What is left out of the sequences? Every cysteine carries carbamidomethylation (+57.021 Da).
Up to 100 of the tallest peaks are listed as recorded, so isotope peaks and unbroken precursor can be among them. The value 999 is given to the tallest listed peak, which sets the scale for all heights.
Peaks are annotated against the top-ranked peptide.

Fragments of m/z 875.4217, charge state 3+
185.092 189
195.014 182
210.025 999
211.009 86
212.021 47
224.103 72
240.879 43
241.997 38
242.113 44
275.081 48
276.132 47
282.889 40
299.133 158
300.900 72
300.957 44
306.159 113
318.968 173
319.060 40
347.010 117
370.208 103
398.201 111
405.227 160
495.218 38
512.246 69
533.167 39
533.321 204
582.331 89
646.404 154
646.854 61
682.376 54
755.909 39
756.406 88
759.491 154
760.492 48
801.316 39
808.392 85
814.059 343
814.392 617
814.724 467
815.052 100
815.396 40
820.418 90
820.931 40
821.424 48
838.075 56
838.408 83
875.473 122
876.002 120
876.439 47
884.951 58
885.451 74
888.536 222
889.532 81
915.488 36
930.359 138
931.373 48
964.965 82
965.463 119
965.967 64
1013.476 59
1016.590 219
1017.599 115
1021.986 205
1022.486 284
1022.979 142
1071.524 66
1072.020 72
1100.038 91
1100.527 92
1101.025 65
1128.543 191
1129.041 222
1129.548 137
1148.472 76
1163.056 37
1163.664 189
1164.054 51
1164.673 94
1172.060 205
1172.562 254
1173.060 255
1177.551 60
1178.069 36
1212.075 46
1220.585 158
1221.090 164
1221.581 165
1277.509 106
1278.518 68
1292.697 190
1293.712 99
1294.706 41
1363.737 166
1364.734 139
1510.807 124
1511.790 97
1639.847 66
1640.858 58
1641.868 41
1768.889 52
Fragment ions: 306.159 y2+ +MR, 405.227 y3+ +V, 533.321 y4+ +K, 646.404 y5+ +L, 759.491 y6+ +L, 888.536 y7+ +E, 1016.590 y8+ +Q, 1163.664 y9+ +F, 582.331 y9++, 1292.697 y10+ +E, 646.854 y10++, 1363.737 y11+ +A, 682.376 y11++, 1510.807 y12+ +F, 755.909 y12++, 1639.847 y13+ +E, 1768.889 y14+ +E, 884.951 y14++, 964.965 y15++ +C, 1021.986 y16++ +N, 1071.524 y17++ +V, 1100.038 y18++ +G, 1128.543 y19++ +G, 1172.060 y20++ +S, 1220.585 y21++ +P, 814.059 y21+++, 185.092 b2+ +[+42.0106]-AA, 1013.476 y16-NH3++, 1163.056 y20-H2O++, 1212.075 y21-NH3++, 224.103 PSG-H2O internal, 242.113 PSG internal, 275.081 NC internal, 276.132 FQ internal, 299.133 PSGG internal, 398.201 PSGGV internal, 512.246 PSGGVN internal, 533.167 NCEE internal, 760.492 y6+ isotope, 814.392 y21+++ isotope, 814.724 y21+++ 2nd isotope, 815.052 y21+++ 3rd isotope, 885.451 y14++ isotope, 889.532 y7+ isotope, 965.463 y15++ isotope, 965.967 y15++ 2nd isotope, 1017.599 y8+ isotope, 1022.486 y16++ isotope, 1022.979 y16++ 2nd isotope, 1072.020 y17++ isotope, 1129.041 y19++ isotope, 1129.548 y19++ 2nd isotope, 1164.673 y9+ isotope, 1172.562 y20++ isotope, 1173.060 y20++ 2nd isotope, 1221.090 y21++ isotope, 1221.581 y21++ 2nd isotope, 1293.712 y10+ isotope, 1294.706 y10+ 2nd isotope, 1364.734 y11+ isotope, 1640.858 y13+ isotope, 1641.868 y13+ 2nd isotope
Leading candidate: [+42.0106]-AAPSGGVNCEEFAEFQELLKVMR
ID confidence: near certain
Runners-up: none
Mods: acetylation on the N-terminus | Chemical formula: C114H178N30O37S2 | Precursor mass error: +0.8 ppm | Explained intensity: 69% | Bond coverage: 20 of 22 | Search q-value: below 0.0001 | Protein: Protein MIX23 (MIX23, Q4VC31) | Position in protein: 2-24 | Order not shown by the fragments: A1-A2, M22-R23

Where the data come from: The study's record names Homo sapiens and Mus musculus. Protease for the digest: trypsin. Instrument | Q Exactive.